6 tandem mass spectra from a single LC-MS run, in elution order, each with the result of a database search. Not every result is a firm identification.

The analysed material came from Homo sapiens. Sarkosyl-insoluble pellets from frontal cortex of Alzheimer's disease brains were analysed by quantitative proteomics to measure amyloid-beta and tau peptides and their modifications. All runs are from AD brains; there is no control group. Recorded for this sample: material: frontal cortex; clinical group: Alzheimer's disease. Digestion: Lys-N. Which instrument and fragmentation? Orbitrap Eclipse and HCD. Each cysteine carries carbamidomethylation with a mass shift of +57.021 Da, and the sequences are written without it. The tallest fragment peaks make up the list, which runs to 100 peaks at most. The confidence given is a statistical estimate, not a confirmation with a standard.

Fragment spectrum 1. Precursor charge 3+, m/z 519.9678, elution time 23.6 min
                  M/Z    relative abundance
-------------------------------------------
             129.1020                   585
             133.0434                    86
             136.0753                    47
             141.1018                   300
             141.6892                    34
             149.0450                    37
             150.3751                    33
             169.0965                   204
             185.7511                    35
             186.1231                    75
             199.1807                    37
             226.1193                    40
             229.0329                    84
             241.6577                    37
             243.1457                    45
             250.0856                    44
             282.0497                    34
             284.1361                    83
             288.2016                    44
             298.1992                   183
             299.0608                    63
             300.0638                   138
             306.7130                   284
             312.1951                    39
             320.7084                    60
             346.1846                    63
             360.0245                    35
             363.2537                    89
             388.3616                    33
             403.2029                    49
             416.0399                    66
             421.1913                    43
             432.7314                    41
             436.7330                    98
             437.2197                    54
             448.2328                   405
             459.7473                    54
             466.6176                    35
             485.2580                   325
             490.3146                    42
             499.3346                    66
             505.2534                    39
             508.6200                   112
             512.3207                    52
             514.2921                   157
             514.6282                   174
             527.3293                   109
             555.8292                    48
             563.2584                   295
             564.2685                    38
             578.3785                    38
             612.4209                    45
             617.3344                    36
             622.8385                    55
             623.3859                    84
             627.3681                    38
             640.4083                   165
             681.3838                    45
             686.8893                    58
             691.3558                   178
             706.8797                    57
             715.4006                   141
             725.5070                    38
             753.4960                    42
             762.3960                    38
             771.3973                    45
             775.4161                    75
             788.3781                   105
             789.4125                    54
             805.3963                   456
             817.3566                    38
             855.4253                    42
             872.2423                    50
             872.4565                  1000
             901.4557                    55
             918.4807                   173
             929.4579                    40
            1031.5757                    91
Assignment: KGKNVLINKDIRC 99%
Modified residues: only the fixed ones | Bonds covered: 9 of 12 | Protein's organism: Homo sapiens | Residues the ladder does not order: N4-V5, I11-C13
Peak annotations: imm. C(cam) at 133.0434; b2-NH3 at 169.0965; b2 at 186.1231; b6-NH3^2+ at 312.1951; b6^2+ at 320.7084; y5^2+ at 346.1846; y6^2+ at 403.2029; y3 at 448.2328; y7^2+ at 459.7473; a5 at 499.3346; precursor-NH3^3+ at 514.2921; precursor-NH3^3+ isotope at 514.6282; b5 at 527.3293; b10^2+ at 555.8292; y4 at 563.2584; a6 at 612.4209; y10^2+ at 622.8385; b6-NH3 at 623.3859; b6 at 640.4083; y11^2+ at 686.8893; y5 at 691.3558; y12-NH3^2+ at 706.8797; y12^2+ at 715.4006; a7 at 725.5070; b7 at 753.4960; y6-NH3 at 788.3781; y6 at 805.3963; y7-NH3 at 901.4557; y7 at 918.4807; y8 at 1031.5757

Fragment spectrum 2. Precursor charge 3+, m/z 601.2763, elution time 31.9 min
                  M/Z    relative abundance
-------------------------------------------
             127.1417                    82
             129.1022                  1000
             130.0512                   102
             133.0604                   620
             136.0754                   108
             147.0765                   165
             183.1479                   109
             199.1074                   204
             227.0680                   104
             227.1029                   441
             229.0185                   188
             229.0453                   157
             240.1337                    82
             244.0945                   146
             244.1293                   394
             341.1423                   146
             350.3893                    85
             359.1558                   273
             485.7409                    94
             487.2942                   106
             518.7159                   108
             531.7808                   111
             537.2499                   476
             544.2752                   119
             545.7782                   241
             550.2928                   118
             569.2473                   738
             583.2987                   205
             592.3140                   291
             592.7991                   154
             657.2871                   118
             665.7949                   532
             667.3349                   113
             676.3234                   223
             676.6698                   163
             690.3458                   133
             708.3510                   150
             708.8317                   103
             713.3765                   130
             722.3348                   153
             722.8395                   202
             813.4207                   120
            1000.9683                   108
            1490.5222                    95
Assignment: KETKPEPM[Oxidation]EEDLPEN 90%
Modified residues: oxidation on M8 | Bonds covered: 4 of 14 | Protein's organism: Homo sapiens | Residues the ladder does not order: K1-E6, P7-D11, P13-E14
Peak annotations: y1 at 133.0604; b2-H2O at 240.1337; y2-H2O at 244.0945; y3-H2O at 341.1423; y3 at 359.1558; b11-NH3^2+ at 657.2871; b11^2+ at 665.7949; b6 at 713.3765; b12^2+ at 722.3348; b12^2+ isotope at 722.8395

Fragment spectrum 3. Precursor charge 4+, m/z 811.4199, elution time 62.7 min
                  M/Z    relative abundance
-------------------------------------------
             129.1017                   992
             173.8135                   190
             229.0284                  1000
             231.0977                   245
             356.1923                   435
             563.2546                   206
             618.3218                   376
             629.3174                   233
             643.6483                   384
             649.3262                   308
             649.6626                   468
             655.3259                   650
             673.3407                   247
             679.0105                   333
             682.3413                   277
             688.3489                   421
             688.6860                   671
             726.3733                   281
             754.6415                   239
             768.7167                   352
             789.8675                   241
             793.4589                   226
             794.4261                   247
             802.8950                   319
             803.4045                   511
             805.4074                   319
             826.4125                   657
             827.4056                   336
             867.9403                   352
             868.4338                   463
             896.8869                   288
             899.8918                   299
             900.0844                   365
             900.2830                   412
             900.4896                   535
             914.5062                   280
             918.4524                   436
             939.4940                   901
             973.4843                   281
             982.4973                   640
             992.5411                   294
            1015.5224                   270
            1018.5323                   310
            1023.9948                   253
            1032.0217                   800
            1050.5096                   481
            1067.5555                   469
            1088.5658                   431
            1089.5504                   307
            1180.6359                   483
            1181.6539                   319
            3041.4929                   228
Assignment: KRASSSGSASKSDKDLETQVIQLNEQVHSL 90%
Modified residues: none | Bonds covered: 9 of 29 | Protein's organism: Homo sapiens | Residues the ladder does not order: K1-L16, N24-V27, H28-L30
Peak annotations: ET internal at 231.0977; y3 at 356.1923; b19^3+ at 655.3259; b20^3+ at 688.3489; b20^3+ isotope at 688.6860; b22^3+ at 768.7167; b16^2+ at 803.4045; y7 at 826.4125; b17^2+ at 867.9403; b18^2+ at 918.4524; y8 at 939.4940; b19-H2O^2+ at 973.4843; b19^2+ at 982.4973; b20^2+ at 1032.0217; y9-NH3 at 1050.5096; y9 at 1067.5555; b21^2+ at 1088.5658; y19-H2O^2+ at 1089.5504; y10 at 1180.6359

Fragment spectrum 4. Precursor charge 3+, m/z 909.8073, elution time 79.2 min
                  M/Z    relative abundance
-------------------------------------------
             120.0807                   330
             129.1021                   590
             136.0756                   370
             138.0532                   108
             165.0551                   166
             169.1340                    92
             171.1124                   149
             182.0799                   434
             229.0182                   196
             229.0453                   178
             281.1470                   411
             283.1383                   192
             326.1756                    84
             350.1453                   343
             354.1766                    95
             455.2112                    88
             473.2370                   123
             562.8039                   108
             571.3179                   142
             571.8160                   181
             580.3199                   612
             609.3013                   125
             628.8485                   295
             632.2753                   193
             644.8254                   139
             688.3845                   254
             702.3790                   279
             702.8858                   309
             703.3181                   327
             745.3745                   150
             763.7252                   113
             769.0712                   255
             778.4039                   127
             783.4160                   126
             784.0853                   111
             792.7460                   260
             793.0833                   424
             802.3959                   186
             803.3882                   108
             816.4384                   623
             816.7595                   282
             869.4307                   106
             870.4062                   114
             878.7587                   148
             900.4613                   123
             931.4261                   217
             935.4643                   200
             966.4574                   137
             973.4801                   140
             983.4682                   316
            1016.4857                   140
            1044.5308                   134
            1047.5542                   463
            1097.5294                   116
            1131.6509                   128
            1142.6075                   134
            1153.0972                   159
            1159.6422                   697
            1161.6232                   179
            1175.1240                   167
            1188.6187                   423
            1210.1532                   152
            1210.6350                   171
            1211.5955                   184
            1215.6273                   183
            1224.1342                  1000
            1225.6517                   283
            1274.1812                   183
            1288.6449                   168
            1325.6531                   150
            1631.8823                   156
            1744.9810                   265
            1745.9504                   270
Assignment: KTISRIGSTTNPFLDIPHDPNAAVY 90%
Modified residues: none | Bonds covered: 10 of 24 | Protein's organism: Homo sapiens | Residues the ladder does not order: K1-N11, L14-D15, P17-D19, P20-N21
Peak annotations: imm. F at 120.0807; imm. Y at 136.0756; IG internal at 171.1124; y1 at 182.0799; y2 at 281.1470; PNA internal at 283.1383; PHD internal at 350.1453; PNAA internal at 354.1766; PFLD internal at 473.2370; b11-H2O^2+ at 571.3179; b11-NH3^2+ at 571.8160; b11^2+ at 580.3199; b12^2+ at 628.8485; PHDPNA internal at 632.2753; b13^2+ at 702.3790; b13^2+ isotope at 702.8858; b15^2+ at 816.4384; y9 at 983.4682; b19^2+ at 1047.5542; a11 at 1131.6509; b11-NH3 at 1142.6075; b21^2+ at 1153.0972; b11 at 1159.6422; b22^2+ at 1188.6187; b23-NH3^2+ at 1215.6273; b23^2+ at 1224.1342; b15 at 1631.8823; b16 at 1744.9810

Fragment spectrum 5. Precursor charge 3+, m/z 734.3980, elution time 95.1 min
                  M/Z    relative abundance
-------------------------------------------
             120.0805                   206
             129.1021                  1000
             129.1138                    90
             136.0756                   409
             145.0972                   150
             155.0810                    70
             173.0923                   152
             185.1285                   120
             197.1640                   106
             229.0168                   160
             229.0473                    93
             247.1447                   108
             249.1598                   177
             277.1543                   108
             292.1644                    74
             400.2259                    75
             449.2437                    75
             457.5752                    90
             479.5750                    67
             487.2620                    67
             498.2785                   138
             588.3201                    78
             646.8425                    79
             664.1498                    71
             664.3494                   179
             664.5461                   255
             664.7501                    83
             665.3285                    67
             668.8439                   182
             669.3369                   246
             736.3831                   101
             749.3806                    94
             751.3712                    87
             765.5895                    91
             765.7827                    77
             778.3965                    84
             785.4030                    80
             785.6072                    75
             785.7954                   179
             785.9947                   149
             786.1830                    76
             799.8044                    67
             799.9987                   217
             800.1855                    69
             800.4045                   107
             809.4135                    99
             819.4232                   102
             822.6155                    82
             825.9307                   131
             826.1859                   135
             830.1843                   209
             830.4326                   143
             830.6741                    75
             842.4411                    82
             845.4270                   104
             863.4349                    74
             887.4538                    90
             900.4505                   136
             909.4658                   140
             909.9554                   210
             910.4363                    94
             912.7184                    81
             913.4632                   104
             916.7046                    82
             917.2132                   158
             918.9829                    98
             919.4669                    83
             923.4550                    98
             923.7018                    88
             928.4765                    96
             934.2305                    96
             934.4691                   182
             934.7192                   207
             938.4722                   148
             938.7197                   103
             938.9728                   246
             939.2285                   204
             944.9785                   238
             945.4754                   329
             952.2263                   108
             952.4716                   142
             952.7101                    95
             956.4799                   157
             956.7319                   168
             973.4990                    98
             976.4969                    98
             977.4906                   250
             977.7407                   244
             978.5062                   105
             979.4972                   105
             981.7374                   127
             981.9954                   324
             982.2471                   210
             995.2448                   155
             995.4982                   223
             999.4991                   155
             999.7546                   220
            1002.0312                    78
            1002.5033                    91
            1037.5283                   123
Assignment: KLSSSIIHEIDSILGNKPYS 60% / something unlisted 40%
Peak annotations: imm. Y at 136.0756; b9^2+ at 498.2785; b12-H2O^2+ at 646.8425; y6 at 665.3285; y7 at 778.3965; y17-NH3^2+ at 928.4765; y9 at 978.5062

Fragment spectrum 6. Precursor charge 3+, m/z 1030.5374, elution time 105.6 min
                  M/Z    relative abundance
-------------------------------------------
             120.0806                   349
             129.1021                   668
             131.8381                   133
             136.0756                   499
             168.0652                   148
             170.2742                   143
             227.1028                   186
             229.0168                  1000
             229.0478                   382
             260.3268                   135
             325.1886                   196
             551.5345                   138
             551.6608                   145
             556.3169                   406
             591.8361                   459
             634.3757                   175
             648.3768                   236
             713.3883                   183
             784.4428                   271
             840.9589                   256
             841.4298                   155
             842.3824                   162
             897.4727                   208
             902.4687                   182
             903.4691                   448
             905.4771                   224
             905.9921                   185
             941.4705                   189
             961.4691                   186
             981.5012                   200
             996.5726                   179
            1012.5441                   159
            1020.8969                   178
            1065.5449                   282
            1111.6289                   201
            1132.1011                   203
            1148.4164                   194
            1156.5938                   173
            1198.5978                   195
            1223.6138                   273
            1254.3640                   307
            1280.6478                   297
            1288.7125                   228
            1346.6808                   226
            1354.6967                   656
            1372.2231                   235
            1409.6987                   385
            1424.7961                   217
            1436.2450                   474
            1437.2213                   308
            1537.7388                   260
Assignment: KRTPMGIVLDALEQQEEGINRLTDYIS 90%
Modified residues: none | Bonds covered: 11 of 26 | Protein's organism: Homo sapiens | Residues the ladder does not order: K1-I7, V8-D10, E17-I19, N20-D24, I26-S27
Peak annotations: imm. Y at 136.0756; b10^2+ at 556.3169; b11^2+ at 591.8361; b12^2+ at 648.3768; b7 at 784.4428; b15^2+ at 840.9589; b16^2+ at 905.4771; y8 at 981.5012; b10 at 1111.6289; y11 at 1280.6478; b24^2+ at 1354.6967; y12 at 1409.6987; b13 at 1424.7961; b25^2+ at 1436.2450; y13 at 1537.7388